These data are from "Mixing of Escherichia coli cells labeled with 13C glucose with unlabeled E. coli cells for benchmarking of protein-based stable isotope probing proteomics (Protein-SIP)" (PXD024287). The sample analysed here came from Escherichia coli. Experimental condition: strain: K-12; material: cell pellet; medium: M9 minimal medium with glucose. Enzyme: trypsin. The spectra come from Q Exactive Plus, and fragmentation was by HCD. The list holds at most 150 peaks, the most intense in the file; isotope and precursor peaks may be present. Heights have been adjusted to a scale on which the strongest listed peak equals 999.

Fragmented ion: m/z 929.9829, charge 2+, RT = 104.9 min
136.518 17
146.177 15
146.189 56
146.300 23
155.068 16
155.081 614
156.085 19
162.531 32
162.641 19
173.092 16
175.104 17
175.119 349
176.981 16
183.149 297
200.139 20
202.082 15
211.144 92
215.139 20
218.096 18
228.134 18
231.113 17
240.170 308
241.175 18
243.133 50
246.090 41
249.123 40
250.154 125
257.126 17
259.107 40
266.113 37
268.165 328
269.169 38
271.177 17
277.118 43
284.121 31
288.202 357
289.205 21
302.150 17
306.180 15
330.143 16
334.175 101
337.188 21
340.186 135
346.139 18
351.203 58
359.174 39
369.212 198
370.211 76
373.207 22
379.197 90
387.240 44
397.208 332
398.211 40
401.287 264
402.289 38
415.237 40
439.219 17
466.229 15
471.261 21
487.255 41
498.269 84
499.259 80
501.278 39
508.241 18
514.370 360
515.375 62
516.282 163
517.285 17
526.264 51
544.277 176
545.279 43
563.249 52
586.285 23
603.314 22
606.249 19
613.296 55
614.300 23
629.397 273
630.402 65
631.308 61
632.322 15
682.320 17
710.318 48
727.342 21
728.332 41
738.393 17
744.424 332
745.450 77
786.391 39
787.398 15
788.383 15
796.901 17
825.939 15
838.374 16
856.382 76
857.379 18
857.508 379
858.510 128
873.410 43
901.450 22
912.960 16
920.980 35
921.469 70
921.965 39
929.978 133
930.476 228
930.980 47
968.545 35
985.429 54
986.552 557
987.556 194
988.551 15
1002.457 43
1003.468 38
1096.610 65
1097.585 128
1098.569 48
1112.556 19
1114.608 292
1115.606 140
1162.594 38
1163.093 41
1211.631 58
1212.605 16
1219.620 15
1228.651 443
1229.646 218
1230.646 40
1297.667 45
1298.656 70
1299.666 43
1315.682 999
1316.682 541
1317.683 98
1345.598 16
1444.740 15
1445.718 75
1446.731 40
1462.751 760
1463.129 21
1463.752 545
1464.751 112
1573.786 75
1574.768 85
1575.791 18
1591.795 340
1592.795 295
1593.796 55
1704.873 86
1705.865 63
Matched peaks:
m/z 175.119: y1 +R
m/z 288.202: y2 +I
m/z 401.287: y3 +I
m/z 514.370: y4 +L
m/z 629.397: y5 +D
m/z 744.424: y6 +D
m/z 857.508: y7 +L
m/z 986.552: y8 +E
m/z 1114.608: y9 +Q
m/z 1228.651: y10 +N
m/z 1315.682: y11 +S
m/z 1462.751: y12 +F
m/z 1591.795: y13 +E
m/z 1704.873: y14 +I
m/z 155.081: b2 +GP
m/z 268.165: b3 +I
m/z 397.208: b4 +E
m/z 544.277: b5 +F
m/z 631.308: b6 +S
m/z 873.410: b8 +NQ
m/z 1002.457: b9 +E
m/z 1345.598: b12 +LDD
m/z 271.177: y2-17
m/z 968.545: y8-18
m/z 1097.585: y9-17
m/z 1211.631: y10-17
m/z 1297.667: y11-18
m/z 1298.656: y11-17
m/z 1444.740: y12-18
m/z 1445.718: y12-17
m/z 1573.786: y13-18
m/z 1574.768: y13-17
m/z 250.154: b3-18
m/z 379.197: b4-18
m/z 526.264: b5-18
m/z 613.296: b6-18
m/z 727.342: b7-18
m/z 856.382: b8-17
m/z 985.429: b9-17
m/z 240.170: a3
m/z 369.212: a4
m/z 516.282: a5
m/z 603.314: a6
m/z 920.980: prec-18^2+
m/z 921.469: prec-17^2+
m/z 929.978: prec^2+
m/z 183.149: internal PI-28
m/z 202.082: internal SN
m/z 211.144: internal PI
m/z 215.139: internal IE-28
m/z 243.133: internal IE
m/z 249.123: internal EF-28
m/z 259.107: internal EF-18
m/z 277.118: internal EF
m/z 330.143: internal SNQ
m/z 340.186: internal PIE
m/z 487.255: internal PIEF
m/z 156.085: b2 isotope
m/z 241.175: a3 isotope
m/z 269.169: b3 isotope
m/z 289.205: y2 isotope
m/z 398.211: b4 isotope
m/z 402.289: y3 isotope
m/z 515.375: y4 isotope
m/z 517.285: a5 isotope
m/z 545.279: b5 isotope
m/z 614.300: b6-18 isotope
m/z 630.402: y5 isotope
m/z 857.379: b8-17 isotope
m/z 858.510: y7 isotope
m/z 921.965: prec-17^2+ isotope
m/z 930.476: prec^2+ isotope
m/z 930.980: prec^2+ 2nd isotope
m/z 987.556: y8 isotope
m/z 988.551: y8 2nd isotope
m/z 1003.468: b9 isotope
m/z 1115.606: y9 isotope
m/z 1229.646: y10 isotope
m/z 1230.646: y10 2nd isotope
m/z 1299.666: y11-17 isotope
m/z 1316.682: y11 isotope
m/z 1317.683: y11 2nd isotope
m/z 1446.731: y12-17 isotope
m/z 1463.752: y12 isotope
m/z 1464.751: y12 2nd isotope
m/z 1592.795: y13 isotope
m/z 1593.796: y13 2nd isotope
m/z 1705.865: y14 isotope
Candidate sequences:
#1 GPIEFSNQELDDLIIR [99%]
PTMs: none
Formula: C82H131N21O28
Bonds covered: 14 of 15